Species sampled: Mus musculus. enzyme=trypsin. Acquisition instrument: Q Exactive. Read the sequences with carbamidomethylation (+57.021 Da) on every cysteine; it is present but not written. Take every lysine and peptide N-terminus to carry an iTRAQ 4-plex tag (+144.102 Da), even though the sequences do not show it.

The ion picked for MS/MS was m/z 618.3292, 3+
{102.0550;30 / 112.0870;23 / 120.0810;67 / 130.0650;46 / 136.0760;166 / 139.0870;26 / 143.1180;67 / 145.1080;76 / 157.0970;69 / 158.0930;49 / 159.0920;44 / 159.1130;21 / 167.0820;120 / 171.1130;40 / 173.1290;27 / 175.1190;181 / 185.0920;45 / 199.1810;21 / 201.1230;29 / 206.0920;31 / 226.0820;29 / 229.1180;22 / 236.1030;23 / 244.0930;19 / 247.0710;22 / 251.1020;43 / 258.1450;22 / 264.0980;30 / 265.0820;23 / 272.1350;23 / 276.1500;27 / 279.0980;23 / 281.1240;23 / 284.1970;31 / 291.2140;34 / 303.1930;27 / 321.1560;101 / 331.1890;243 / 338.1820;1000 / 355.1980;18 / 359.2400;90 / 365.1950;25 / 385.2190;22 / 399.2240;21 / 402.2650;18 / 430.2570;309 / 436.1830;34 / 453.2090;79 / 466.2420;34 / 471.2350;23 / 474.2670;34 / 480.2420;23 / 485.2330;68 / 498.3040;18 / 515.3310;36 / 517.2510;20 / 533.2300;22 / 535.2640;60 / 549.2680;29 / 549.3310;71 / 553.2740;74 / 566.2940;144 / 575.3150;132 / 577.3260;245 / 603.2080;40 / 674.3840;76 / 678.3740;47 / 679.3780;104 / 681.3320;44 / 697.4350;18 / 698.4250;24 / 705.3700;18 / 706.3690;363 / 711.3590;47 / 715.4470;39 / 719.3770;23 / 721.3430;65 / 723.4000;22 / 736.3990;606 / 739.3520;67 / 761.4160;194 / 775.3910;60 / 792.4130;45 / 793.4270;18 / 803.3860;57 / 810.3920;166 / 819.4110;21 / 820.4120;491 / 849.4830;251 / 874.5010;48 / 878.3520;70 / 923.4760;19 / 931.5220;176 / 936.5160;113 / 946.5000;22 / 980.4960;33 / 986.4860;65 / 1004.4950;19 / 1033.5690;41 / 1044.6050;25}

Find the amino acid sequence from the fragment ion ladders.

The precursor ion at m/z 618.3292 carries charge 3+, so its neutral mass is 1851.966 Da.

y ions read from the C-terminal end; the starting point is water plus a proton (19.018):
y1 175.1190: +156.1012 = R
y2 338.1820: +163.0630 = Y
y3 453.2090: +115.0270 = D
y4 566.2940: +113.0850 = L/I
y5 679.3780: +113.0840 = L/I
y6 736.3990: +57.0210 = G
y7 849.4830: +113.0840 = L/I
y8 936.5160: +87.0330 = S
y9 1033.5690: +97.0530 = P
Intact peptide (MH+) less the final y ion: 819.40 = residues not identified by this step

b series (read from the N-terminus; start 1.007, a proton):
b1 331.1890: +330.1817 = W with the terminal +144.10
b2 430.2570: +99.0680 = V
b3 577.3260: +147.0690 = F
b4 706.3690: +129.0430 = E
b5 820.4120: +114.0430 = N
b7 1004.4950: +184.0830 = possibly P + S

WVFENPSLGILDYR, calculated mass 1851.964 Da, is the peptide that was matched. The ladders do not distinguish L from I.

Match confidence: 0.99
Fragment annotation: immonium E 102.0550, immonium R-NH3 112.0870, immonium F 120.0810, immonium Y 136.0760, internal-LG-CO 143.1180, whole tag 145.1080, internal-PS-CO 157.0970, y1-NH3 158.0930, immonium W 159.0920, internal-PS-H2O 167.0820, internal-LG 171.1130, internal-SL-CO 173.1290, y1 175.1190, internal-PS 185.0920, internal-SL 201.1230, internal-EN-H2O 226.0820, internal-LD 229.1180, internal-EN 244.0930, internal-DY-CO 251.1020, internal-SLG 258.1450, internal-DY 279.0980, internal-LGI 284.1970, a1 303.1930, y2-NH3 321.1560, b1 331.1890, y2 338.1820, internal-PSLG 355.1980, internal-GILD 399.2240, a2 402.2650, b2 430.2570, y3-NH3 436.1830, y3 453.2090, y4-NH3 549.2680, a3 549.3310, y4 566.2940, b3 577.3260, a4 678.3740, y5 679.3780, b4 706.3690, y6-NH3 719.3770, y6 736.3990, a5 792.4130, b5-NH3 803.3860, b5 820.4120, y7 849.4830, y8 936.5160, b7-H2O 986.4860, b7 1004.4950, y9 1033.5690